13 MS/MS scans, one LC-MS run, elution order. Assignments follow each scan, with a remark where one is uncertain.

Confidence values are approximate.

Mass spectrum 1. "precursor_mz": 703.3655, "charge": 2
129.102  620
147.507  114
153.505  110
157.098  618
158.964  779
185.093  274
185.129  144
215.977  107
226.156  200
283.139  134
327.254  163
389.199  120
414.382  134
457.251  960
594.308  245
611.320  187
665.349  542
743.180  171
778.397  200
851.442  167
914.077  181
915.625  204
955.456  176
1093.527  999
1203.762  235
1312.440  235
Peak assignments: 457.251: y4+ | 594.308: y5+ +H | 665.349: y6+ +A | 1093.527: y10+ | 611.320: y11++ +K | 185.093: b2+ +SP | 157.098: a2+ | 185.129: int. IA | 226.156: int. PK | 283.139: int. PNA
Top hit: SPKGEEIAHPNAR - strong
PTMs: none
Formula: C59H96N20O20
Matched intensity: 54%
Source protein: Phosphoenolpyruvate carboxykinase [GTP] (pckG, A0A0B7H049)

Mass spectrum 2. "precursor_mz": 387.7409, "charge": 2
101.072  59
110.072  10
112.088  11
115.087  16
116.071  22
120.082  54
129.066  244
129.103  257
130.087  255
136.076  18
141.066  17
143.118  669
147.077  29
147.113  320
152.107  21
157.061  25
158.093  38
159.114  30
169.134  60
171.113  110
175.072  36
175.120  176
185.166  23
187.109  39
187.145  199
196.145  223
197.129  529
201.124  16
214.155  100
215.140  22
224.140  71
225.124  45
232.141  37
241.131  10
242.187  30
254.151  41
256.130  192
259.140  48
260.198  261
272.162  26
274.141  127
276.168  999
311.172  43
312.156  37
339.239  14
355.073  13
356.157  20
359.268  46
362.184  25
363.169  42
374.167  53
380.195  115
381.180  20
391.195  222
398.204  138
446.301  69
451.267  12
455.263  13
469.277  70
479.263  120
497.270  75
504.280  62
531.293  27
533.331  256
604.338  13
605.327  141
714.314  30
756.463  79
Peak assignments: 147.113: y1+ +K | 260.198: y2+ +L | 359.268: y3+ +V | 446.301: y4+ +S | 533.331: y5+ +S | 129.103: y1-H2O+ | 130.087: y1-NH3+ | 242.187: y2-H2O+ | 215.140: y4-NH3++ | 224.140: b2-H2O+ | 225.124: b2-NH3+ | 311.172: b3-H2O+ | 312.156: b3-NH3+ | 398.204: b4-H2O+ | 497.270: b5-H2O+ | 101.072: a1+ | 214.155: a2+ | 256.130: int. SSV-H2O | 274.141: int. SSV
Top hit: QISSVLK - very strong
PTMs: none
Formula: C34H63N9O11
Matched intensity: 33%

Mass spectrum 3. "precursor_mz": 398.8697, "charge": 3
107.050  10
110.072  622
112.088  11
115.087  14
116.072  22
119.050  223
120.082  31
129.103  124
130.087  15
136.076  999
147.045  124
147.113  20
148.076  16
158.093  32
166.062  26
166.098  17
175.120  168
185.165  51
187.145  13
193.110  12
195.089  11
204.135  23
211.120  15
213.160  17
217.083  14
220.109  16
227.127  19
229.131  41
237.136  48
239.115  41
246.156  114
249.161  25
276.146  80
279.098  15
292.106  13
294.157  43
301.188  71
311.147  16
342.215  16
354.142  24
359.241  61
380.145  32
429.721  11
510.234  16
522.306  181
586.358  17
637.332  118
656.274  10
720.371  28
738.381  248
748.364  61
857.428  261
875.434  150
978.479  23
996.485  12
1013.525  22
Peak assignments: 175.120: y1+ +R | 246.156: y2+ +A | 359.241: y3+ +I | 522.306: y4+ +Y | 637.332: y5+ +D | 738.381: y6+ +T | 875.434: y7+ +H | 158.093: y1-NH3+ | 229.131: y2-NH3+ | 342.215: y3-NH3+ | 720.371: y6-H2O+ | 857.428: y7-H2O+ | 1013.525: y9-H2O+ | 220.109: b4-H2O++ | 211.120: int. HT-CO | 217.083: int. TD | 237.136: int. VH | 239.115: int. HT | 279.098: int. DY | 294.157: int. GVH | 354.142: int. HTD | 380.145: int. TDY | 110.072: H immonium | 112.088: R-NH3 immonium | 136.076: Y immonium
Top hit: YGVHTDYIAR - very strong
PTMs: none
Formula: C54H79N15O16
Matched intensity: 74%
Source protein: Kinase, PfkB family (FUT82_03075, A0A0B7GU92)

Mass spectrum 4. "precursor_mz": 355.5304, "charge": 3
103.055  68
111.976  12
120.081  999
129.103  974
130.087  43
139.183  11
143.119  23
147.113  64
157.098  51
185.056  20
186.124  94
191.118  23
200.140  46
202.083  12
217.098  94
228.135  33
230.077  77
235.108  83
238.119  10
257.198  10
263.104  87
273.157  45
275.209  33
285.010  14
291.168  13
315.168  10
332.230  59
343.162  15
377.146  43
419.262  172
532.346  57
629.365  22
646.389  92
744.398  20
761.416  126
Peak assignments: 147.113: y1+ +K | 275.209: y2+ +K | 332.230: y3+ +G | 419.262: y4+ +S | 532.346: y5+ +L | 646.389: y6+ +N | 761.416: y7+ +D | 157.098: b2+ +GV | 130.087: y1-NH3+ | 257.198: y2-H2O+ | 629.365: y6-NH3+ | 129.103: a2+ | 186.124: int. GK | 200.140: int. NL-CO | 202.083: int. DN-CO | 228.135: int. NL | 230.077: int. DN | 235.108: int. FD-CO | 263.104: int. FD | 273.157: int. SGK | 315.168: int. NLS | 343.162: int. DNL | 377.146: int. FDN | 120.081: F immonium
Top hit: GVFDNLSGKK - very strong
PTMs: none
Formula: C47H77N13O15
Matched intensity: 91%

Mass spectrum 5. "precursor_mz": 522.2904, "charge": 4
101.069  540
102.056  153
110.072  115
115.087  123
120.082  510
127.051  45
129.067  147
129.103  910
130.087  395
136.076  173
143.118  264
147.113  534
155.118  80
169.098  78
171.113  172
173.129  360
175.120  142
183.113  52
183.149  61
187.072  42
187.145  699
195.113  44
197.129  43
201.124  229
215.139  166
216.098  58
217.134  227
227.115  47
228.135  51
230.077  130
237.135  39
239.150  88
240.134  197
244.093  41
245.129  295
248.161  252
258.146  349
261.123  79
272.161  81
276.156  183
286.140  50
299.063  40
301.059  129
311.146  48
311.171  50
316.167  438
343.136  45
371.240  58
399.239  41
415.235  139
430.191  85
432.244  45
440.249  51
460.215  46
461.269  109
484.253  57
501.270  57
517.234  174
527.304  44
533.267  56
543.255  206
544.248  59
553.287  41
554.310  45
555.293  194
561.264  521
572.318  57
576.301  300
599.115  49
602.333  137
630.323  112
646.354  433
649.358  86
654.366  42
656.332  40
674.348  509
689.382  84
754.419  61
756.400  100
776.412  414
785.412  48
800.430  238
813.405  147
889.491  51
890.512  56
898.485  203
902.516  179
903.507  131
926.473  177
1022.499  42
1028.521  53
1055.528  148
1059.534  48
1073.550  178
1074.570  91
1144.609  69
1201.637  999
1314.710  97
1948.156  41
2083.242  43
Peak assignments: 147.113: y1+ +K | 276.156: y2+ +E | 649.358: y5+ +PYI | 902.516: y7+ +PR | 1144.609: y10+ +AGN | 1201.637: y11+ +G | 1314.710: y12+ +L | 572.318: b5+ | 129.103: y1-H2O+ | 130.087: y1-NH3+ | 258.146: y2-H2O+ | 239.150: b2-H2O+ | 240.134: b2-NH3+ | 169.098: b3-NH3++ | 484.253: b4-NH3+ | 554.310: b5-H2O+ | 555.293: b5-NH3+ | 654.366: b6-NH3+ | 754.419: b7-H2O+ | 101.069: a1+ | 272.161: int. AVT | 316.167: int. PFA | 415.235: int. PFAV | 756.400: int. PRPYIE | 102.056: E immonium | 120.082: F immonium | 136.076: Y immonium
Top hit: QKPFAVTLGAGNPRPYIEK - strong
PTMs: none
Formula: C96H152N26O26
Matched intensity: 41%
Likely also present: SRDTTILSLDNVTK (3+, m/z 521.62): 248.161: y2+ | 460.215: b4+ | 461.269: y4+ | 561.264: b5+ | 576.301: y5+ | 674.348: b6+ | 689.382: y6+ | 776.412: y7+

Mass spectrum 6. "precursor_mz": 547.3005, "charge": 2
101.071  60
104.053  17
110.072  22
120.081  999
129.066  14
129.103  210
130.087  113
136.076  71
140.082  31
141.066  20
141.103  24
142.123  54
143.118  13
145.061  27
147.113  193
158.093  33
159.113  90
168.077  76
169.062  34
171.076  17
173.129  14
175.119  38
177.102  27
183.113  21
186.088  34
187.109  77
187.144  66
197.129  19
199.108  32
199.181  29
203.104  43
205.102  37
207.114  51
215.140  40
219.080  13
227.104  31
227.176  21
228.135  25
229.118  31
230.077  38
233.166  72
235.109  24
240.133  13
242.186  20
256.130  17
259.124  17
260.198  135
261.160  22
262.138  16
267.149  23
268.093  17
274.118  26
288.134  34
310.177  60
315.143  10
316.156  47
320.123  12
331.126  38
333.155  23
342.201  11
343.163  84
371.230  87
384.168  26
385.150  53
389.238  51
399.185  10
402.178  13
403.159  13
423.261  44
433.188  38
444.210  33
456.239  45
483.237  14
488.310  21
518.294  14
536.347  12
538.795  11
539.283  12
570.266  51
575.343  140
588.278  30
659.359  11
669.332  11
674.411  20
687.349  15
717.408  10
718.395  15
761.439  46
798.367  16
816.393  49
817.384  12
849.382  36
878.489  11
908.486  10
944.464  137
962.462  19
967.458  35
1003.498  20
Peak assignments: 147.113: y1+ +K | 260.198: y2+ +L | 389.238: y3+ +E | 488.310: y4+ +V | 575.343: y5+ +S | 674.411: y6+ +V | 761.439: y7+ +S | 186.088: b2+ +QG | 333.155: b3+ +F | 129.103: y1-H2O+ | 130.087: y1-NH3+ | 242.186: y2-H2O+ | 371.230: y3-H2O+ | 168.077: b2-H2O+ | 169.062: b2-NH3+ | 315.143: b3-H2O+ | 402.178: b4-H2O+ | 403.159: b4-NH3+ | 588.278: b6-H2O+ | 687.349: b7-H2O+ | 816.393: b8-H2O+ | 101.071: a1+ | 158.093: a2+ | 159.113: int. SV-CO | 187.109: int. SV | 207.114: int. FS-CO | 229.118: int. VE | 235.109: int. FS | 342.201: int. VEL | 120.081: F immonium
Top hit: QGFSVSVELK - very strong
PTMs: none
Formula: C49H80N12O16
Matched intensity: 57%
Source protein: Ser/Thr phosphatase family protein (FUT82_10335, A0A0B7GWH9)

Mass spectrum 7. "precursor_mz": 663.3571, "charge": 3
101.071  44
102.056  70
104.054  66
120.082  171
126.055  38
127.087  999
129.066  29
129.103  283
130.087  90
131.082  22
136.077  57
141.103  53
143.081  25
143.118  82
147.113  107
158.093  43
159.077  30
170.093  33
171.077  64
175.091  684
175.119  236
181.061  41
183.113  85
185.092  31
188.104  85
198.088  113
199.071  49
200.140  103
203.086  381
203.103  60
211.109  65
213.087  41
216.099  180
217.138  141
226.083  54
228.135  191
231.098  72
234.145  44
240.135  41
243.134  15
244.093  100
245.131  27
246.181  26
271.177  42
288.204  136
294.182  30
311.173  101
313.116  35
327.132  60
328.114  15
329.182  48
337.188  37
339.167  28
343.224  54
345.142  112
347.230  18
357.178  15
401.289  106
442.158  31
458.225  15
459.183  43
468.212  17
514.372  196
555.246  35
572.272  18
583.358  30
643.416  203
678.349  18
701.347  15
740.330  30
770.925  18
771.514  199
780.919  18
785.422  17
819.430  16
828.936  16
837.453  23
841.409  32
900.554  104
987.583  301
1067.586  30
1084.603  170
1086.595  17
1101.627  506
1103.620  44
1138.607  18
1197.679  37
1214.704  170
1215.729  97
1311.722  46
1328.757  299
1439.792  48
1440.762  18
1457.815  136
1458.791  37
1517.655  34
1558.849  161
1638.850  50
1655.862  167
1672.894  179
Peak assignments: 175.119: y1+ +R | 288.204: y2+ +L | 401.289: y3+ +I | 514.372: y4+ +L | 643.416: y5+ +E | 771.514: y6+ +K | 900.554: y7+ +E | 987.583: y8+ +S | 1101.627: y9+ +N | 1214.704: y10+ +L | 1328.757: y11+ +N | 1558.849: y13+ +TE | 1672.894: y14+ +N | 203.086: b2+ +AM | 158.093: y1-NH3+ | 271.177: y2-NH3+ | 1084.603: y9-NH3+ | 1197.679: y10-NH3+ | 1311.722: y11-NH3+ | 1439.792: y12-H2O+ | 1440.762: y12-NH3+ | 770.925: y13-H2O++ | 1655.862: y14-NH3+ | 175.091: a2+ | 188.104: int. NT-CO | 198.088: int. NT-H2O | 200.140: int. IN-CO | 203.103: int. TE-CO | 213.087: int. TE-H2O | 216.099: int. NT | 217.138: int. MI-CO | 226.083: int. EN-H2O | 228.135: int. IN | 231.098: int. TE | 243.134: int. EL | 244.093: int. EN | 245.131: int. MI | 311.173: int. INT-H2O | 327.132: int. NTE-H2O | 329.182: int. INT | 339.167: int. ENL-H2O | 345.142: int. NTE | 357.178: int. ENL | 458.225: int. INTE | 459.183: int. NTEN | 102.056: E immonium | 104.054: M immonium
Top hit: AMINTENLNSEKELILR - very strong
PTMs: none
Formula: C84H146N24O29S
Matched intensity: 64%
Source protein: Tyrosine--tRNA ligase (tyrS, A0A0B7H1I0)

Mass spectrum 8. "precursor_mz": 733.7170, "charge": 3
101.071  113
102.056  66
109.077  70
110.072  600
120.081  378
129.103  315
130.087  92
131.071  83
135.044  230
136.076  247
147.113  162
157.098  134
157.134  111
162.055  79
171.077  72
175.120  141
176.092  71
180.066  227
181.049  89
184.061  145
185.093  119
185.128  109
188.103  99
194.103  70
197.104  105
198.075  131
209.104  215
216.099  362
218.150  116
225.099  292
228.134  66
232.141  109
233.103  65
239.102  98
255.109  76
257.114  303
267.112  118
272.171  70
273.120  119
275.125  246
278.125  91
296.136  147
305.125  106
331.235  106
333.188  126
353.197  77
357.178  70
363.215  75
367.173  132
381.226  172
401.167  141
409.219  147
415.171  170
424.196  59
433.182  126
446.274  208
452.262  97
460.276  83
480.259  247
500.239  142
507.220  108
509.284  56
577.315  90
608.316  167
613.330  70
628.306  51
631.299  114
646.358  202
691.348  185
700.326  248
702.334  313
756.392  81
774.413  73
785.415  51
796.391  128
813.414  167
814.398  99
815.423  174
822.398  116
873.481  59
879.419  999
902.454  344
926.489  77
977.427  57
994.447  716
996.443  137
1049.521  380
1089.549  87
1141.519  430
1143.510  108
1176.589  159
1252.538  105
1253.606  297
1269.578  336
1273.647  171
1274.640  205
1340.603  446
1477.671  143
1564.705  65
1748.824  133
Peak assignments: 147.113: y1+ +K | 218.150: y2+ +A | 331.235: y3+ +L | 460.276: y4+ +E | 646.358: y5+ +W | 774.413: y6+ +Q | 873.481: y7+ +V | 1089.549: y9+ +SE | 1176.589: y10+ +S | 1273.647: y11+ +P | 700.326: b7+ | 813.414: b8+ +I | 926.489: b9+ +I | 129.103: y1-H2O+ | 130.087: y1-NH3+ | 796.391: b8-NH3+ | 785.415: a8+ | 101.071: Q immonium | 102.056: E immonium | 1274.640: y11+ iso1
Top hit: AEKADQGIIPSSEVQWELAK - strong
PTMs: none
Formula: C97H155N25O33
Matched intensity: 16%
Source protein: Peptidase T (pepT, A0A0B7GVF1)

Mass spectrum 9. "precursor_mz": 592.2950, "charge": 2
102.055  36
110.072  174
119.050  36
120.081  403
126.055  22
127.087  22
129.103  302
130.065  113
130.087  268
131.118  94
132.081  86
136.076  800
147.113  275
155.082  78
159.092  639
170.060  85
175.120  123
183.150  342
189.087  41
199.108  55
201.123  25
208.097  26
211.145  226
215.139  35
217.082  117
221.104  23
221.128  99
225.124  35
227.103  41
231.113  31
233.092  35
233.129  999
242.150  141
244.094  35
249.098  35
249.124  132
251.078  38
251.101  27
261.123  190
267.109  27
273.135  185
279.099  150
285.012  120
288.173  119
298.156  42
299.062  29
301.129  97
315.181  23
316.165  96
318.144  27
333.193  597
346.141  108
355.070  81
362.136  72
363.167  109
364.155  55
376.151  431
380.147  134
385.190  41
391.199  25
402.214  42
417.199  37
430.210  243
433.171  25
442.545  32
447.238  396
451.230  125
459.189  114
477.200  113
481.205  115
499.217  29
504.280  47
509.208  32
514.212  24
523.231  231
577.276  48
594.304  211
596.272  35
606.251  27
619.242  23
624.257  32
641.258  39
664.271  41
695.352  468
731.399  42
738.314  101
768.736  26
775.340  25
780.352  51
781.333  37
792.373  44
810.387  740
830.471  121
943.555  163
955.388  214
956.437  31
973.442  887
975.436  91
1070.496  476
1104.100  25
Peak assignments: 147.113: y1+ +K | 333.193: y2+ +W | 447.238: y3+ +N | 594.304: y4+ +F | 695.352: y5+ +T | 810.387: y6+ +D | 973.442: y7+ +Y | 1070.496: y8+ +P | 211.145: b2+ +LP | 129.103: y1-H2O+ | 130.087: y1-NH3+ | 315.181: y2-H2O+ | 316.165: y2-NH3+ | 430.210: y3-NH3+ | 577.276: y4-NH3+ | 792.373: y6-H2O+ | 183.150: a2+ | 189.087: int. DT-CO | 217.082: int. DT | 221.128: int. TF-CO | 231.113: int. TF-H2O | 233.129: int. PY-CO | 249.124: int. TF | 251.101: int. YD-CO | 261.123: int. PY | 273.135: int. NW-CO | 279.099: int. YD | 301.129: int. NW | 362.136: int. YDT-H2O | 363.167: int. TFN | 376.151: int. PYD | 380.147: int. YDT | 477.200: int. PYDT | 738.314: int. PYDTFN | 120.081: F immonium | 136.076: Y immonium | 159.092: W immonium
Top hit: LPYDTFNWK - very strong
PTMs: none
Formula: C58H78N12O15
Matched intensity: 73%

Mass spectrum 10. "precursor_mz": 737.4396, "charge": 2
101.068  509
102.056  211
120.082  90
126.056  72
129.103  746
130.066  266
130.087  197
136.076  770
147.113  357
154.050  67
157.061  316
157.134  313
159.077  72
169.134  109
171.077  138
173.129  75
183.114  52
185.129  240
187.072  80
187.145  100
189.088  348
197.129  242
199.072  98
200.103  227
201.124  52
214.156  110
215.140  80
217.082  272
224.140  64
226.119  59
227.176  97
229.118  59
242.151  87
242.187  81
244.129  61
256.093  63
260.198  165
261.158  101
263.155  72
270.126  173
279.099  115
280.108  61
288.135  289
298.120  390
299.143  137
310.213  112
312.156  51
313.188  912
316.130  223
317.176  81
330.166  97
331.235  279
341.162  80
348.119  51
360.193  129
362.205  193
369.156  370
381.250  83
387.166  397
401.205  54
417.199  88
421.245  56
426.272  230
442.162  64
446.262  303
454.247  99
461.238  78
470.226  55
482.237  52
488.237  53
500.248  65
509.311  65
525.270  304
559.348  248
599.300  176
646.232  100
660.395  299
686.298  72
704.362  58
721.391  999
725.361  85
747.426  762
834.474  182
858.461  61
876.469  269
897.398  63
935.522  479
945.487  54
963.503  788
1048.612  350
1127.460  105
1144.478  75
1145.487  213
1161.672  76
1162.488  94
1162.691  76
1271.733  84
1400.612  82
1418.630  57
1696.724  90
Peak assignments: 147.113: y1+ +K | 261.158: y2+ +N | 362.205: y3+ +T | 525.270: y4+ +Y | 721.391: y6+ +PV | 834.474: y7+ +L | 935.522: y8+ +T | 1048.612: y9+ +I | 185.129: b2+ +IA | 313.188: b3+ +Q | 426.272: b4+ +L | 129.103: y1-H2O+ | 130.087: y1-NH3+ | 244.129: y2-NH3+ | 704.362: y6-NH3+ | 1271.733: y11-H2O+ | 157.134: a2+ | 310.213: int. LPV | 360.193: int. PVY | 461.238: int. PVYT | 136.076: Y immonium
Top hit: IAQLITLPVYTNK - very strong
PTMs: none
Formula: C69H116N16O19
Matched intensity: 36%
Likely also present: EWAIKDGDDDKYYDSALSESTLDALK (4+, m/z 737.85): 260.198: y2+ | 316.130: b2+ | 331.235: y3+ | 387.166: b3+ | 446.262: y4+ | 500.248: b4+ | 559.348: y5+ | 660.395: y6+ | 747.426: y7+ | 876.469: y8+ | 963.503: y9+

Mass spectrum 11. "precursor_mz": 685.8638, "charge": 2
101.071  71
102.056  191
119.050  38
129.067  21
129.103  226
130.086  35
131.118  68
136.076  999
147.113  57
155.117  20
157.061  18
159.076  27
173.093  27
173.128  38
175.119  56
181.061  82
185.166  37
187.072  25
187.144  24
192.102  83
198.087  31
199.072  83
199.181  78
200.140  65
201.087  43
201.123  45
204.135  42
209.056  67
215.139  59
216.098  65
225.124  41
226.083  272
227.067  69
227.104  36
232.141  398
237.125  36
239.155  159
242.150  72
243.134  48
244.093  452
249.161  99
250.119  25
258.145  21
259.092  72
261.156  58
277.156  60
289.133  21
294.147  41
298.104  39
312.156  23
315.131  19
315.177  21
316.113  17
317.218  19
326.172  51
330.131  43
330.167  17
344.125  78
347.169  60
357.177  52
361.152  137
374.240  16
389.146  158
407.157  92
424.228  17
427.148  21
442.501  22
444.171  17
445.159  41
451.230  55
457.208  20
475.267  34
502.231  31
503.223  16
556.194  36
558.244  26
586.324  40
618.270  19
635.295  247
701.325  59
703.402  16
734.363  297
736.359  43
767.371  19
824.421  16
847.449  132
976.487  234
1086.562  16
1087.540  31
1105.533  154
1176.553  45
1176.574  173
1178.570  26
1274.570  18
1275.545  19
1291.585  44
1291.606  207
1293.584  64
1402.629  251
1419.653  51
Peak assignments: 147.113: y1+ +K | 261.156: y2+ +N | 374.240: y3+ +I | 703.402: y6+ +SIE | 199.072: b2+ +(pyro)-QS | 312.156: b3+ +I | 129.103: y1-H2O+ | 130.086: y1-NH3+ | 181.061: b2-H2O+ | 294.147: b3-H2O+ | 101.071: Q immonium | 102.056: E immonium
Top hit: (pyro)-QSIENLSIEINK - strong
PTMs: cyclisation to pyroglutamate on the N-terminus
Formula: C59H99N15O22
Matched intensity: 11%

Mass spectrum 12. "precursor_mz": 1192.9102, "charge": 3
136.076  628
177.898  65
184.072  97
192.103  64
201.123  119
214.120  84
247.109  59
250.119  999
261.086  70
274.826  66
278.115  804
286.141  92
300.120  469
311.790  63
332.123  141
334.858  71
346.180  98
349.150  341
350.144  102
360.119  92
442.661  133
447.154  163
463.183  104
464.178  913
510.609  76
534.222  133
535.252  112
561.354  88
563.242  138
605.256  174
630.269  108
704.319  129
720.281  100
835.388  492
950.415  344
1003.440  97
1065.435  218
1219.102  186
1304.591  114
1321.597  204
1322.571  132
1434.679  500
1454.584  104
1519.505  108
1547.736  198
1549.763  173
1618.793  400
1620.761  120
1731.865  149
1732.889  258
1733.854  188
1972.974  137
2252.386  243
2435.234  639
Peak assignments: 835.388: y7+ | 950.415: y8+ +D | 1065.435: y9+ +D | 1321.597: y11+ +QK | 1434.679: y12+ +L | 1618.793: y14+ +AI | 1731.865: y15+ +L | 2435.234: y22+ | 278.115: b2+ +NY | 349.150: b3+ +A | 464.178: b4+ +D | 563.242: b5+ +V | 1304.591: y11-NH3+ | 261.086: b2-NH3+ | 332.123: b3-NH3+ | 447.154: b4-NH3+ | 250.119: a2+ | 535.252: a5+ | 201.123: int. TV | 286.141: int. ADV | 300.120: int. DPS | 463.183: int. PSDY | 534.222: int. PSDYA | 605.256: int. PSDYAA | 136.076: Y immonium
Top hit: NYADVYTVTDPSDYAAVLAILQKDDQAQMAMR - strong
PTMs: none
Formula: C155H242N40O53S2
Matched intensity: 71%
Source protein: Bifunctional purine biosynthesis protein PurH (purH, A0A0B7GX43)

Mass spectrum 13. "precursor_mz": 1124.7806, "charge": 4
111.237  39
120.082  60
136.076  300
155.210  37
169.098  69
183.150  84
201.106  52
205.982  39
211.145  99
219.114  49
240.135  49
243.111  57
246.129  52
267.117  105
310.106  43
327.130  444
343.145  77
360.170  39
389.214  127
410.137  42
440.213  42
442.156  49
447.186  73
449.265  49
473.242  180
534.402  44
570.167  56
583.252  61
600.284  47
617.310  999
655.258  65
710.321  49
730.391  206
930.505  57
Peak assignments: 389.214: y3+ +NQK | 617.310: y5+ +PM | 730.391: y6+ +L | 930.505: y8+ +SL | 410.137: b3+ +YMD | 570.167: b4+ +C(cam) | 600.284: y5-NH3+ | 267.117: a2+ | 169.098: int. PA | 183.150: int. LP-CO | 211.145: int. LP | 327.130: int. DPN | 343.145: int. PMN | 440.213: int. PNDL | 442.156: int. DPND | 447.186: int. PAYD | 473.242: int. PLFD | 120.082: F immonium | 136.076: Y immonium
Top hit: YMDC(cam)LPAYDLEFFRVDEPTEPLFDPNDLYSLLPMNQK - weak

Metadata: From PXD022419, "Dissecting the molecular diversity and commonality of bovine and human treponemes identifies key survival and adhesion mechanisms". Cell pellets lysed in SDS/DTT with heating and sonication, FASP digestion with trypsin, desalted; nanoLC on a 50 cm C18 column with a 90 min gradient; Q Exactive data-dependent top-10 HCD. Experimental condition: material: cell pellet. The digestion used trypsin. Spectrometer: Q Exactive.